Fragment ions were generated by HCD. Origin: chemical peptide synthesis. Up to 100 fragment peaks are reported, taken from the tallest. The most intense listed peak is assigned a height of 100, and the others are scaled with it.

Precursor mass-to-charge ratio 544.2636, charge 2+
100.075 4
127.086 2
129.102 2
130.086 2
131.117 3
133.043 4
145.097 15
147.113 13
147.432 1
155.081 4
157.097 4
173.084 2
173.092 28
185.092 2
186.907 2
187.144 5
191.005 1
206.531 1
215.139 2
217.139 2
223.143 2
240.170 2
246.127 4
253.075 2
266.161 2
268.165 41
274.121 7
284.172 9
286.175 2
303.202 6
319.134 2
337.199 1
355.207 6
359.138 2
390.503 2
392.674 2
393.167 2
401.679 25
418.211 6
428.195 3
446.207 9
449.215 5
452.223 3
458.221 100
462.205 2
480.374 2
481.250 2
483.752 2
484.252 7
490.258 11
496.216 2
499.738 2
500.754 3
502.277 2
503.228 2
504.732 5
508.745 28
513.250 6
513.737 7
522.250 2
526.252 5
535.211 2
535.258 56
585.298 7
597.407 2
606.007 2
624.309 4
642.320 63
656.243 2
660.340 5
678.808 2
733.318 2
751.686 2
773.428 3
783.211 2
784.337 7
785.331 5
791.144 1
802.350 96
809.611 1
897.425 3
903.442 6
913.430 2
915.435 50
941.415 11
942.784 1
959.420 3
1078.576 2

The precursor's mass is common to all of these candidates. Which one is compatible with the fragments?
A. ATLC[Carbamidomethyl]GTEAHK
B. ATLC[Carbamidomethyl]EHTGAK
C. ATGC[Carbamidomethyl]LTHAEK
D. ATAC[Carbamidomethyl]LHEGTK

(A)
The b and y ions that match come to 17 for A, 11 for B, 9 for C and 6 for D.

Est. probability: 99%
Annotation:
458.221	y8(2+)
802.350	y7
642.320	y6
535.258	precursor-18(2+)
915.435	y8
268.165	b3-18
173.092	b2
508.745	y9(2+)
401.679	y7(2+)
145.097	a2
147.113	y1
941.415	b9
446.207	b4
284.172	y2
585.298	y5
784.337	y7-18
484.252	y4
274.121	internal-LC[Carbamidomethyl]
355.207	y3
418.211	a4
449.215	y8-18(2+)
187.144	internal-TL-28
785.331	y7-17
133.043	immonium C(cam)
624.309	y6-18
155.081	b2-18
246.127	internal-LC[Carbamidomethyl]-28
897.425	y8-18
428.195	b4-18
733.318	b7
129.102	y1-18
266.161	y2-18
286.175	b3
499.738	y9-18(2+)
503.228	b5
215.139	internal-TL
130.086	y1-17
392.674	y7-18(2+)
462.205	b9-18(2+)
393.167	y7-17(2+)
337.199	y3-18